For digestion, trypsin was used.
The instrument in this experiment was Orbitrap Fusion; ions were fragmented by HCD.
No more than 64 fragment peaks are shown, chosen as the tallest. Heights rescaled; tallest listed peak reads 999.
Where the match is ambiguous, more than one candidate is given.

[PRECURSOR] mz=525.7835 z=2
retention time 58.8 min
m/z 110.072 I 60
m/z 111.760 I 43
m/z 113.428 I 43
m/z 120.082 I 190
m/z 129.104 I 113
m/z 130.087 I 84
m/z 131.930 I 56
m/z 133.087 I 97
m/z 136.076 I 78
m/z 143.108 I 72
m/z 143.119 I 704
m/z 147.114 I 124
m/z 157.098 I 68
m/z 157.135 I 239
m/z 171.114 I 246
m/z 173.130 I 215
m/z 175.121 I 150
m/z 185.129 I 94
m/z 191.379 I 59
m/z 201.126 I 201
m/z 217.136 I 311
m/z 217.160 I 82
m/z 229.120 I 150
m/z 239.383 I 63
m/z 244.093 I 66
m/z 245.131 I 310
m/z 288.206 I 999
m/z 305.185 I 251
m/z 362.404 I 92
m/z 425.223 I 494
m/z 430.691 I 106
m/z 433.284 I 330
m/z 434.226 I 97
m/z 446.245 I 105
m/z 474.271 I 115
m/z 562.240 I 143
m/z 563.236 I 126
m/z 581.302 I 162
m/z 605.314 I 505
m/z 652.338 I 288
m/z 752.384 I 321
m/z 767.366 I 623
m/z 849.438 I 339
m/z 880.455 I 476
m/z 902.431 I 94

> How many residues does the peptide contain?
10 amino acid residues.

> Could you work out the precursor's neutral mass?
It comes to 1049.552 Da, via (m/z − 1.00728) × 2.

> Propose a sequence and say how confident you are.
GIIDAFETGK
Confidence: 99%

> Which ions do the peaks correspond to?
143.119 = a2 | 767.366 = y7 | 880.455 = y8 | 652.338 = y6 | 305.185 = y3 | 171.114 = b2 | 120.082 = F immonium | 581.302 = y5 | 147.114 = y1 | 129.104 = y1-H2O | 434.226 = y4 | 130.087 = y1-NH3

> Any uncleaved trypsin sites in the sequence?
There are none.

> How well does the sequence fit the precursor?
That is an error of +12.5 ppm, since the calculated m/z is 525.7769.

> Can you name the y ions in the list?
y1, y3, y4, y5, y6, y7 and y8.